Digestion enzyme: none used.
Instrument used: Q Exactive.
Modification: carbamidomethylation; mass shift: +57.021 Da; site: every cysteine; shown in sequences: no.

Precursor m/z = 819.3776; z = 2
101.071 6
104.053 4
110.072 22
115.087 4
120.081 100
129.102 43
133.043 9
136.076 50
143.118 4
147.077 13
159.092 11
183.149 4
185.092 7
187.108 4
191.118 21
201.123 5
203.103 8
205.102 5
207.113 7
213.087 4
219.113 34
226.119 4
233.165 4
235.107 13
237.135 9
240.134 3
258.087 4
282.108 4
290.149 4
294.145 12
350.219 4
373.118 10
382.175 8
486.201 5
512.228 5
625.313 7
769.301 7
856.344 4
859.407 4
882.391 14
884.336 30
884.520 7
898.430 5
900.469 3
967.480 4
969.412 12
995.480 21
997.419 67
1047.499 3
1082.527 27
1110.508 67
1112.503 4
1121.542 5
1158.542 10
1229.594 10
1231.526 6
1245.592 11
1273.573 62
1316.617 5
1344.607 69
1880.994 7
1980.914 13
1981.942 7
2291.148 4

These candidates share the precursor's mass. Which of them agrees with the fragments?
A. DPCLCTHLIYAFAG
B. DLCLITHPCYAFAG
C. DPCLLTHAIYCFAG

Answer: A
Matches (b and y ions) = 10 for A, 7 for B and 6 for C.

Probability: 0.99
Fragment matches:
y2 147.077
y3 294.145
b2 213.087
b3 373.118
b4 486.201
b7 884.336
b8 997.419
b9 1110.508
b10 1273.573
b11 1344.607
a2 185.092
a7 856.344
a11 1316.617
int AF-CO 191.118
int YA-CO 207.113
int AF 219.113
int YA 235.107
int AFA 290.149
int YAF 382.175
int LCTH 512.228
immonium H 110.072
immonium F 120.081
immonium C(cam) 133.043
immonium Y 136.076